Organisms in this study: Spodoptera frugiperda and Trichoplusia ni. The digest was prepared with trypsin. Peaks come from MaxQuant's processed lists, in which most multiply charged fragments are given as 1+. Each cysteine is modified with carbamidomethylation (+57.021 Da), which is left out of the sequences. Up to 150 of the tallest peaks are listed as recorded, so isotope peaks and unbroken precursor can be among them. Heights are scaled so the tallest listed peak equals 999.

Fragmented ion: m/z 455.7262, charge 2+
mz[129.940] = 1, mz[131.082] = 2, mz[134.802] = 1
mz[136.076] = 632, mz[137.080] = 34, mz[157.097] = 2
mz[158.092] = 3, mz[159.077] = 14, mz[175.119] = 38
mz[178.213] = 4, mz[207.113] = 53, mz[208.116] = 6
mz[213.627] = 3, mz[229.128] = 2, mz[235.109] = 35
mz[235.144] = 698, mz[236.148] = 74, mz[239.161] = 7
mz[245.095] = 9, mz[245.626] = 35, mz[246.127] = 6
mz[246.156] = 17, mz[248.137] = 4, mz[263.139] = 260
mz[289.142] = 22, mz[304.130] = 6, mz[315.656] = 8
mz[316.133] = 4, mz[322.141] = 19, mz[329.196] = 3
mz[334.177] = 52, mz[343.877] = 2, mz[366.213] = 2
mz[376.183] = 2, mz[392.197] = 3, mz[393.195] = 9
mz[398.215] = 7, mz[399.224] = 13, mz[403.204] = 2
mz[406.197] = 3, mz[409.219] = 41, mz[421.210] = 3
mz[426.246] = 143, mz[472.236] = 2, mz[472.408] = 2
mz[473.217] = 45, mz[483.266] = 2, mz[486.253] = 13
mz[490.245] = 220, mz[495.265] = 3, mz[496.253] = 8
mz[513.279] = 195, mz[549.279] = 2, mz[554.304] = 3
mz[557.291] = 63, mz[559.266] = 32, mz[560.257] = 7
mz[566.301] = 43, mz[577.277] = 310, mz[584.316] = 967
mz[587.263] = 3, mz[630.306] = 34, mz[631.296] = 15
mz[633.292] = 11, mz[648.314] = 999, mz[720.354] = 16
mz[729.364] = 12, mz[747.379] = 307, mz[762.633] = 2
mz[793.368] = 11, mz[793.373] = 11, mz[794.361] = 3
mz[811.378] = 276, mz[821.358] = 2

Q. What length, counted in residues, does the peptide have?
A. 8 amino acid residues.

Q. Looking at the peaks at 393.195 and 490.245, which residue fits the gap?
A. The interval measures 97.050 and matches proline (P), residue mass 97.053.

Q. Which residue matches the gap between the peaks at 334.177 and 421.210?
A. A difference of 87.033 is observed; it matches serine (S), residue mass 87.032.

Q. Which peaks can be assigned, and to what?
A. 175.12 = y(1) +R | 246.16 = y(2) +A | 393.20 = y(3) +M(+15.99) | 490.25 = y(4) +P | 245.63 = y(4)^2 | 577.28 = y(5) +S | 289.14 = y(5)^2 | 648.31 = y(6) +A | 811.38 = y(7) +Y | 406.20 = y(7)^2 | 263.14 = b(2) +VY | 334.18 = b(3) +A | 421.21 = b(4) +S | 158.09 = y(1)-NH3 | 229.13 = y(2)-NH3 | 329.20 = y(3)-CH4SO | 426.25 = y(4)-CH4SO | 472.24 = y(4)-H2O | 473.22 = y(4)-NH3 | 213.63 = y(4)-CH4SO^2 | 513.28 = y(5)-CH4SO | 559.27 = y(5)-H2O | 584.32 = y(6)-CH4SO | 630.31 = y(6)-H2O | 315.66 = y(6)-H2O^2 | 747.38 = y(7)-CH4SO | 793.37 = y(7)-H2O | 235.14 = a(2) | 131.08 = int. AS-CO | 159.08 = int. AS | 207.11 = int. YA-CO | 235.11 = int. YA | 245.10 = int. PM(+15.99) | 304.13 = int. YAS-H2O | 316.13 = int. PM(+15.99)A | 322.14 = int. YAS | 136.08 = immonium Y | 137.08 = immonium Y+i | 208.12 = int. YA-CO+i | 236.15 = a(2)+i | 246.13 = y(4)^2+i

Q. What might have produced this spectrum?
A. {"VYASPM(+15.99)AR": "99%"}

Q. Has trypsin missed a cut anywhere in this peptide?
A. None were missed.

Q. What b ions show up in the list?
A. b2, b3 and b4.

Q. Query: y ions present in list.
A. y1, y2, y3, y4, y5, y6 and y7.